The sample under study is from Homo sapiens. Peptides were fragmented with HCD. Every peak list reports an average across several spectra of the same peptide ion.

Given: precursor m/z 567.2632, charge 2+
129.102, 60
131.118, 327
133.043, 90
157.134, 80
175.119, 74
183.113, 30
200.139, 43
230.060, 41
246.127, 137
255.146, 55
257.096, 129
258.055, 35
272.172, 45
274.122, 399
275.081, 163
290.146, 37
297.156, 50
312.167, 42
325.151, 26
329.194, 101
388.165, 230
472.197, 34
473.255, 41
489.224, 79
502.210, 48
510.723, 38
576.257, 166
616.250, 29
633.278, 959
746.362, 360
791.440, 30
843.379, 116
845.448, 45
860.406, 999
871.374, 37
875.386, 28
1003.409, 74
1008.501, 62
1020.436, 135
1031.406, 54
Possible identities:
#1 LC(+57.02)NLGSC(+57.02)GPR | 0.99
Intensity explained: 79%; Protein: Keratin, type II cuticular Hb5 (KRT85, P78386); Location: 56-65; Protein's organism: Homo sapiens; Order taken from the database: none
Peaks accounted for: 860.406 (y8); 633.278 (y6); 274.122 (b2); 746.362 (y7); 388.165 (b3); 576.257 (y5); 275.081 (internal-C(+57.02)N); 246.127 (a2); 1020.436 (y9); 843.379 (y8-NH3); 329.194 (y3); 133.043 (C(cam) immonium); 489.224 (y4); 175.119 (y1); 1003.409 (y9-NH3); 255.146 (y2-NH3); 502.210 (y9-NH3(2+)); 272.172 (y2); 312.167 (y3-NH3); 510.723 (y9(2+)); 472.197 (y4-NH3); 616.250 (y6-NH3)